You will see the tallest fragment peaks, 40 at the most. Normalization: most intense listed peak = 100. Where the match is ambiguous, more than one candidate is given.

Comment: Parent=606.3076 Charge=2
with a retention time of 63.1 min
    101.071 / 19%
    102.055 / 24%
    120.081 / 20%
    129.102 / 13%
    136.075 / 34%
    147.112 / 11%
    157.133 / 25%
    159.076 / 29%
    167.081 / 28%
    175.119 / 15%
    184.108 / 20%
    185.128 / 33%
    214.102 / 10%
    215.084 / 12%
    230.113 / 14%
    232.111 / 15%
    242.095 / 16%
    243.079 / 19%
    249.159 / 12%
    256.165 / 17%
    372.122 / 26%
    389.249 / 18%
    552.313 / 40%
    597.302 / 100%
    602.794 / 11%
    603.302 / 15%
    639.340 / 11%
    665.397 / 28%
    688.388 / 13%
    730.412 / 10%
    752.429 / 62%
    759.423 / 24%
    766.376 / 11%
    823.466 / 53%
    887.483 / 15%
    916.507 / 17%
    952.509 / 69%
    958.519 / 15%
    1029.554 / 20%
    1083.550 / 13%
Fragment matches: 597.302 parent-H2O++ | 952.509 y8 | 752.429 y6 | 823.466 y7 | 552.313 y4 | 136.075 imm. Y | 159.076 AS internal | 665.397 y5 | 372.122 b3-NH3 | 102.055 imm. E | 101.071 a1 | 243.079 b2-NH3 | 389.249 y3 | 242.095 b2-H2O | 175.119 y1 | 232.111 a2 | 1083.550 y9
Putative peptide: QMEASLYTLR
Probability: 99%
Mods: none | Molecular formula: C52H86N14O17S | Calculated monoisotopic mass: 1210.6016 Da | Bonds covered: 8 of 9 | Residues the ladder does not order: T8-L9

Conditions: enzyme=trypsin. Fragmentation was carried out by HCD, with Orbitrap Exploris 480 as the instrument.